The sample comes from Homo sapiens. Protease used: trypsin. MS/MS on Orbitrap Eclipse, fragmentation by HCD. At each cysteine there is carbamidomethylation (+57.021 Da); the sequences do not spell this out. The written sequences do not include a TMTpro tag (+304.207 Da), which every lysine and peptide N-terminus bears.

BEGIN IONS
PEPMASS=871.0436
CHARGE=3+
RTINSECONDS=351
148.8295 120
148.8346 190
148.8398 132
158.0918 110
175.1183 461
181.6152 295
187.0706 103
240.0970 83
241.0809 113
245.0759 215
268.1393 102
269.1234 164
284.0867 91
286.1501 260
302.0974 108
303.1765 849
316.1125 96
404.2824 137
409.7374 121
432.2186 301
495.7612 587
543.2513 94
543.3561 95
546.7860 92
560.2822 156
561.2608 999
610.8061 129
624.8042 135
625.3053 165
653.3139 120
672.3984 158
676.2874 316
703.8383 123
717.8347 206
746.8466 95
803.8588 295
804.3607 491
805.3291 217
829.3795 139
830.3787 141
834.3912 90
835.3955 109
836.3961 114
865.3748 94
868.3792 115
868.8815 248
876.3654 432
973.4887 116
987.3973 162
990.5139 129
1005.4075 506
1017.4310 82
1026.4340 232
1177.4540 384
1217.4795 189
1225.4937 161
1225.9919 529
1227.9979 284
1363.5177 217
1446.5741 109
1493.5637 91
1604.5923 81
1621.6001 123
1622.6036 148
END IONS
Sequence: VREEGDEEGEGDEAEDEEQR (near certain, 99%)
Modifications: only the fixed ones; Molecular formula: C96[13C]7H160N28[15N]2O49; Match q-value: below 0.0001; Residues the ladder does not order: R2-E4, G5-D6, G11-D12
Assigned peaks: {"y1-NH3": 158.0918, "y1": 175.1183, "int. EG": 187.0706, "int. DE": 245.0759, "int. EGD-H2O": 284.0867, "y2-NH3": 286.1501, "int. EGD": 302.0974, "y2": 303.1765, "int. EEG": 316.1125, "b1": 404.2824, "b4^2": 409.7374, "y3": 432.2186, "b6^2": 495.7612, "y4-H2O": 543.2513, "b2-NH3": 543.3561, "b7^2": 560.2822, "y4": 561.2608, "b8^2": 624.8042, "b8^2 13C": 625.3053, "b9^2": 653.3139, "b3-NH3": 672.3984, "y5": 676.2874, "b10^2": 717.8347, "b12^2": 803.8588, "b12^2 13C": 804.3607, "y6": 805.3291, "b13^2": 868.3792, "y7": 876.3654, "b6-NH3": 973.4887, "y8-H2O": 987.3973, "b6": 990.5139, "y8": 1005.4075, "y10": 1177.4540, "y12": 1363.5177, "y14": 1621.6001, "y14 13C": 1622.6036}